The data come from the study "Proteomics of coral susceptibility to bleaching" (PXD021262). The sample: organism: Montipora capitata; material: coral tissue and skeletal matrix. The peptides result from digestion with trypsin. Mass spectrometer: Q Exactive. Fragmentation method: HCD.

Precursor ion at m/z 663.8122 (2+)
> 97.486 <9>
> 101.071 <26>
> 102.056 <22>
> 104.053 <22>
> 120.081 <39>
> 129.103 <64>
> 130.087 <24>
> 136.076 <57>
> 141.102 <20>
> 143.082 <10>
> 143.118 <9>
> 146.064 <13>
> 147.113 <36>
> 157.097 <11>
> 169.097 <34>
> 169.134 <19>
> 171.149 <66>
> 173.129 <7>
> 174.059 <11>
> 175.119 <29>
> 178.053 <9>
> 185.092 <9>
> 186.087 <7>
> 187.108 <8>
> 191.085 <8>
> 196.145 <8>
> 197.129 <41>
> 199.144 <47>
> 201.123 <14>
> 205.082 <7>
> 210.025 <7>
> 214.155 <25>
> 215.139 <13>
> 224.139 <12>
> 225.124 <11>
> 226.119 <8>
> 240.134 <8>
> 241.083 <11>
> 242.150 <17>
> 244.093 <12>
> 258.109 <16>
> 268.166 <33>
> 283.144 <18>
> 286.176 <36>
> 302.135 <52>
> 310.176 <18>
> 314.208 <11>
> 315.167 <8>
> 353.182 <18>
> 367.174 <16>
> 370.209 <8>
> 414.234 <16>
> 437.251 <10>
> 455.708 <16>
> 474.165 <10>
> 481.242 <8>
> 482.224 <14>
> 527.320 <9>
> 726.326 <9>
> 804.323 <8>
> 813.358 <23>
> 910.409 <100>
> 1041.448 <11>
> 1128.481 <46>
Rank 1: VVSMPSC(+57.02)EVYR, probability 0.99
Share of listed intensity explained: 40%
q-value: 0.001
Order not fixed by the main ion series: C7-E8, V9-Y10
Annotated peaks:
- 102.056: immonium E
- 104.053: immonium M
- 136.076: immonium Y
- 171.149: a2
- 175.119: y1
- 199.144: b2
- 268.166: b3-H2O
- 286.176: b3
- 437.251: y3
- 455.708: y7^2+
- 474.165: internal-PSC(+57.02)E
- 726.326: y5
- 813.358: y6
- 910.409: y7
- 1041.448: y8
- 1128.481: y9